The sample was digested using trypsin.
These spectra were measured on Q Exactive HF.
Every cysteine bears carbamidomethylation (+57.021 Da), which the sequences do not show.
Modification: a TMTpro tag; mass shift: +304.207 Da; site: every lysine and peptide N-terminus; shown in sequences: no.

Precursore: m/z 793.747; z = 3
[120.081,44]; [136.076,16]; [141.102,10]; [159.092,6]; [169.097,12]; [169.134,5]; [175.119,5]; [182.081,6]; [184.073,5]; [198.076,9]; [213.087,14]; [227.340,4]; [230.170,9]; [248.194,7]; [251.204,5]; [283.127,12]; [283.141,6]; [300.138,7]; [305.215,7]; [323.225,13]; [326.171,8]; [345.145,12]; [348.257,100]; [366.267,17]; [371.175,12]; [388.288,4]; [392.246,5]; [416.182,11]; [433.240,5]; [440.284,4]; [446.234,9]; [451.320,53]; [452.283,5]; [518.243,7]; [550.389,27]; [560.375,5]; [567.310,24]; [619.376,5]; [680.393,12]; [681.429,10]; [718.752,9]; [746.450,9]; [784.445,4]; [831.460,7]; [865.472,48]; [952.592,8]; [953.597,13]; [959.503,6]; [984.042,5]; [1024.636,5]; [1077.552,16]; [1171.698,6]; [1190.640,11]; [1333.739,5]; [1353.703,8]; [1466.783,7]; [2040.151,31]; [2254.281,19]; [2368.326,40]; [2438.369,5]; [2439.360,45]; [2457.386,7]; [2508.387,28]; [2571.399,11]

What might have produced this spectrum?
FDINAPDLYIPAMAFITY [very strong]

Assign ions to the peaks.
120.081 [Imm-F], 136.076 [Imm-Y], 182.081 [y1], 283.127 [y2], 283.141 [internal-NAP], 300.138 [internal-PAM], 305.215 [intact tag], 326.171 [internal-PDL], 371.175 [internal-PAMA], 452.283 [b1], 518.243 [internal-PAMAF], 567.310 [b2], 680.393 [b3], 865.472 [b5], 1077.552 [b7], 1190.640 [b8], 1353.703 [b9], 1466.783 [b10]

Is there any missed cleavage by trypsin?
Zero missed sites.

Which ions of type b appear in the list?
b1, b2, b3, b5, b7, b8, b9 and b10.

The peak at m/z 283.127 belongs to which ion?
The peak at m/z 283.127 is the ion y2, which here means the last 2 residues (TY), charge 1+.

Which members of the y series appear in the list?
y1 and y2.